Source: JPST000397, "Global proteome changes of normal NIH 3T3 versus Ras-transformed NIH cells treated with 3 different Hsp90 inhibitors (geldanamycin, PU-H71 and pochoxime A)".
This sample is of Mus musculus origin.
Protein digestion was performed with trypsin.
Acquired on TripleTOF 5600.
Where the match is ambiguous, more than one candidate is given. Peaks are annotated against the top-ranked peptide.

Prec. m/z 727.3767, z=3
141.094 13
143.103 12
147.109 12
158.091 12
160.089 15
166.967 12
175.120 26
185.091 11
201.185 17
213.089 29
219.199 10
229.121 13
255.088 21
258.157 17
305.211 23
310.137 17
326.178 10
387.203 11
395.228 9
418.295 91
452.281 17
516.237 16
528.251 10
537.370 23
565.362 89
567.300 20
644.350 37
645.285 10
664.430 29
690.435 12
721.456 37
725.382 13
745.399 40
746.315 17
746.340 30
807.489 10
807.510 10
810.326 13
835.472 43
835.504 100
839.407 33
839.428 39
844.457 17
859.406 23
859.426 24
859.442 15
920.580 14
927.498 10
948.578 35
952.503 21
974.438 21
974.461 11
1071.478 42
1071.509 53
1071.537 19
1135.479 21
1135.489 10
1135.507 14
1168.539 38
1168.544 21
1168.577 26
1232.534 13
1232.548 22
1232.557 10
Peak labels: 175.120 y1, 810.326 y6, 1135.489 y9, 1232.548 y10, 418.295 b1, 565.362 b2, 664.430 b3, 721.456 b4, 948.578 b6, 158.091 y1-NH3, 258.157 y2-CH4SO, 516.237 y4-CH4SO, 645.285 y5-CH4SO, 859.406 y7-CH4SO, 974.438 y8-CH4SO, 1168.544 y10-CH4SO, 537.370 a2, 920.580 a6, 310.137 int. PPD, 305.211 cleaved tag
Top hit: [+304.2054]-LFVGNLPPDITEEEM[+15.9949]R, high
Calculated monoisotopic mass: 2179.1138 Da | Share of listed intensity explained: 36% | Bond coverage: 8 of 15 | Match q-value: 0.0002 | Precursor neutral mass: 2179.108 Da